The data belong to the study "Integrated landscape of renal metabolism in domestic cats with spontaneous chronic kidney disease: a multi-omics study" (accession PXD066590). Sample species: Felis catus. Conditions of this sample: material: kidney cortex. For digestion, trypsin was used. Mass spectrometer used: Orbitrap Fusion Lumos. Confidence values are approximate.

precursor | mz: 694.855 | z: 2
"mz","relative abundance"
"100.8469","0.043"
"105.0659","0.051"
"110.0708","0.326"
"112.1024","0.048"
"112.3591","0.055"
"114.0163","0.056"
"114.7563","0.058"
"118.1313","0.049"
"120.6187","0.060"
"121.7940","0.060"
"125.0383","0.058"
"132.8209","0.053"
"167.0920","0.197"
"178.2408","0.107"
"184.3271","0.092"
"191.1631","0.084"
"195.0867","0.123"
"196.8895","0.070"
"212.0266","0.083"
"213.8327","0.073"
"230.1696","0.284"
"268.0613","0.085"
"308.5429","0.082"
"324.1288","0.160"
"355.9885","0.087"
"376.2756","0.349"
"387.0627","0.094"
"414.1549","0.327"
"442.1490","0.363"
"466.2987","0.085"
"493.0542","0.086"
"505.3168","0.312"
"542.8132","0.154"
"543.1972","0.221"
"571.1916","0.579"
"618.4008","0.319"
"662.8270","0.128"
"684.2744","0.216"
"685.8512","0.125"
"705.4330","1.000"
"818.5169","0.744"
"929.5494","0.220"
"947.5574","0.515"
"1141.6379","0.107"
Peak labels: [(376.2756, "y1"), (505.3168, "y2"), (618.4008, "y3"), (705.4330, "y4"), (818.5169, "y5"), (947.5574, "y6"), (542.8132, "y7++"), (1141.6379, "y8"), (442.1490, "b4"), (571.1916, "b5"), (684.2744, "b6"), (929.5494, "y6-H2O"), (414.1549, "a4"), (543.1972, "a5"), (685.8512, "prec-H2O++"), (167.0920, "int. GH-CO"), (195.0867, "int. GH"), (324.1288, "int. GHE"), (110.0708, "imm H"), (230.1696, "cleaved tag")]
Likeliest peptide: SC(cam)GHELSLEK(tmt)
Confidence in the match: confident, 99%
Competing matches: none close
Formula: C55[13C]4H98N15[15N]O20S
Matched intensity: 79%
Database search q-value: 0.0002
Source protein: Acyl-coenzyme A oxidase (ACOX3, A0ABI7Z2U2)
Protein positions: 64-73
Measured neutral mass: 1387.695 Da
Order not fixed by the main ion series: S1-C2